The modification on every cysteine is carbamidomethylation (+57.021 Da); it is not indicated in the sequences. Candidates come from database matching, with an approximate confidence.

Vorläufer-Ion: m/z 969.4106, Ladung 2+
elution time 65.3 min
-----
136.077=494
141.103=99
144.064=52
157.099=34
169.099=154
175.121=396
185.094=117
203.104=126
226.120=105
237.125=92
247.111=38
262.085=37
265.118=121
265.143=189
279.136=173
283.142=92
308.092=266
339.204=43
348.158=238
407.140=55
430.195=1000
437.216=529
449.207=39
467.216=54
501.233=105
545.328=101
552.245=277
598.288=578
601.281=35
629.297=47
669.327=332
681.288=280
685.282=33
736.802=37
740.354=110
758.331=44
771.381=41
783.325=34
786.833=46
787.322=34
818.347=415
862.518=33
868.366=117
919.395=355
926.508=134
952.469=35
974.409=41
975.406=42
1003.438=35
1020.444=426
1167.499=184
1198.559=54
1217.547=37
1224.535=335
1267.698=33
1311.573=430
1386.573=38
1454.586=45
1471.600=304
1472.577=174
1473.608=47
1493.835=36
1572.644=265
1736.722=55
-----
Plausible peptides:
1. TTYTCSGFTTHEDFDR: 99%
Monoisotopic mass: 1936.7898 Da | Precursor error: +8.7 ppm | Share of listed intensity explained: 54% | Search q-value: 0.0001 | Organism: Ixodes scapularis | Observed mass: 1936.807 Da | Stretches of unproven order: G7-F8, F14-D15
Explained peaks:
m/z 175.121: y1
m/z 437.216: y3
m/z 552.245: y4
m/z 681.288: y5
m/z 818.347: y6
m/z 919.395: y7
m/z 1020.444: y8
m/z 1224.535: y10
m/z 1311.573: y11
m/z 1471.600: y12
m/z 1572.644: y13
m/z 786.833: y13++
m/z 868.366: y14++
m/z 203.104: b2
m/z 467.216: b4
m/z 1386.573: b12
m/z 1454.586: y12-NH3
m/z 185.094: b2-H2O
m/z 348.158: b3-H2O
m/z 449.207: b4-H2O
m/z 237.125: int. TY-CO
m/z 247.111: int. TY-H2O
m/z 262.085: int. TC
m/z 265.118: int. TY
m/z 136.077: imm(Y)

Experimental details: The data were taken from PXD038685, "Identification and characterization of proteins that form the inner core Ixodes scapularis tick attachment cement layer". Species in the dataset: Ixodes scapularis and Oryctolagus cuniculus. Recorded for this sample: extract: urea protein extract, trypsin digest. enzyme=trypsin. MS instrument: Q Exactive HF.